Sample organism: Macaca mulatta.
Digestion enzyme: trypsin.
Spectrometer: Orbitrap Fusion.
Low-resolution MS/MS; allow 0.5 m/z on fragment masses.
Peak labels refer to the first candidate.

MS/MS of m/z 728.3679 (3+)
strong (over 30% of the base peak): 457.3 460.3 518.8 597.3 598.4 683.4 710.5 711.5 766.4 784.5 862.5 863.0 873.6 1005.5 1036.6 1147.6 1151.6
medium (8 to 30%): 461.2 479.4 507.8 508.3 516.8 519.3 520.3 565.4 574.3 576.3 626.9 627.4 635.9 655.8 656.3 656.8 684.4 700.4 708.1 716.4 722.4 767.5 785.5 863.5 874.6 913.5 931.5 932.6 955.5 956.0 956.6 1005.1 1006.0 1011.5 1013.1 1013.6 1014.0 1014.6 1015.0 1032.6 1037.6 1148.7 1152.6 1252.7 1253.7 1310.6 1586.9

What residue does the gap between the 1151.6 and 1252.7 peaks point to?
The gap is 101.1, which matches threonine (T), residue mass 101.0.

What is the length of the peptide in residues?
Length: 15 residues.

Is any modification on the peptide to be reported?
Yes; a TMTpro tag on the N-terminus.

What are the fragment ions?
y3 at 460.3; y3 isotope at 461.2; b7-H2O 2+ at 507.8; b7 2+ at 516.8; y7 2+ at 518.8; b8-H2O 2+ at 565.4; b8 2+ or y13 3+ at 574.3; y8 2+ at 576.3; y4 at 597.3; y4 isotope at 598.4; y9 2+ at 626.9; b9 2+ at 655.8; b4 at 683.4; b4 isotope at 684.4; y10 2+ at 700.4; y5 at 710.5; y5 isotope at 711.5; b5-H2O at 766.4; b5-H2O isotope at 767.5; b5 at 784.5; b5 isotope at 785.5; b12 2+ at 862.5; y6 at 873.6; y6 isotope at 874.6; b6-H2O at 913.5; b6 at 931.5; b13 2+ at 955.5; b14 2+ at 1005.1; b7-H2O at 1014.6; b7 at 1032.6; y7 at 1036.6; y7 isotope at 1037.6; b8 at 1147.6; b8 isotope at 1148.7; y8 at 1151.6; y8 isotope at 1152.6; y9 at 1252.7; y9 isotope at 1253.7; b9 at 1310.6; b11 at 1586.9

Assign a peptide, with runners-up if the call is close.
{"(tmtpro)-ASGYTFTDYYLHWVR": "confident"}

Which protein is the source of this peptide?
Ig-like domain-containing protein (A0A5F7ZWI2), residues 47 to 61; it is shared, with other genes numbering 1.